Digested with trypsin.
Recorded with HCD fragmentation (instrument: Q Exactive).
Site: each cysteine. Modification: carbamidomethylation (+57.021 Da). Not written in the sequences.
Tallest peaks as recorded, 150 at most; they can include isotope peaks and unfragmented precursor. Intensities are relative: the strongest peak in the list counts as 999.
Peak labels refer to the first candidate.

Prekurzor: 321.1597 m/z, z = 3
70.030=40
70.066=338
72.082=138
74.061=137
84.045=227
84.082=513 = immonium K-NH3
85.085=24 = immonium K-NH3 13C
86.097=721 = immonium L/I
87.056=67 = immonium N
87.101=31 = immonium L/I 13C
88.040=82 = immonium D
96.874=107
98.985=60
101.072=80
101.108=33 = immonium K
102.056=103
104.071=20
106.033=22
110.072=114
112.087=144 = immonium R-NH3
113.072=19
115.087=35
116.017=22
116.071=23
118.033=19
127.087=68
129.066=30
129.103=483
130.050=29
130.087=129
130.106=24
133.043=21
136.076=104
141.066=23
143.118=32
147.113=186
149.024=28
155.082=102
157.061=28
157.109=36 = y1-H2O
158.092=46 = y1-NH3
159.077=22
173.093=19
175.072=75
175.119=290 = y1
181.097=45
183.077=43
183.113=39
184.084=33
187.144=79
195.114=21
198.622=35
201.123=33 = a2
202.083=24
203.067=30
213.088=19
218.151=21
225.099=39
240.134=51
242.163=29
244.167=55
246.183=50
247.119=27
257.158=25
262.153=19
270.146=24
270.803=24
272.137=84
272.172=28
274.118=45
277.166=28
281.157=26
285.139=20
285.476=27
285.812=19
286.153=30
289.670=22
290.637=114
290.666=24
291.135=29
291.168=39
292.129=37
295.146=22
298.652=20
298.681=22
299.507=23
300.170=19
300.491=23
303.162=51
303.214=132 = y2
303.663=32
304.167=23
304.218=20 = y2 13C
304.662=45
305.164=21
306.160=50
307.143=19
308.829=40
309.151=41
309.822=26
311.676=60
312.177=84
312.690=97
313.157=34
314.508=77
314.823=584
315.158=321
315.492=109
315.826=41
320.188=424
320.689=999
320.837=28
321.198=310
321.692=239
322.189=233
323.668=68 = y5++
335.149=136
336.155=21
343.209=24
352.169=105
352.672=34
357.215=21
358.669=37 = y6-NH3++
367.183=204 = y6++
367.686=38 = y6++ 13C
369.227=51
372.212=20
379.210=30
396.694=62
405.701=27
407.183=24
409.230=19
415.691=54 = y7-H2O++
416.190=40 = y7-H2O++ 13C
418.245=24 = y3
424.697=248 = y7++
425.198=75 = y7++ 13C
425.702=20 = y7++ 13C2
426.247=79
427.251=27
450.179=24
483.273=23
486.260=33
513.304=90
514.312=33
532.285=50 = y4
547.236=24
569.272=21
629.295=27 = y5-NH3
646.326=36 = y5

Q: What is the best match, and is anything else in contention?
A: LDSNNDKR
Chance of being right: 90%
Other possibilities: nothing close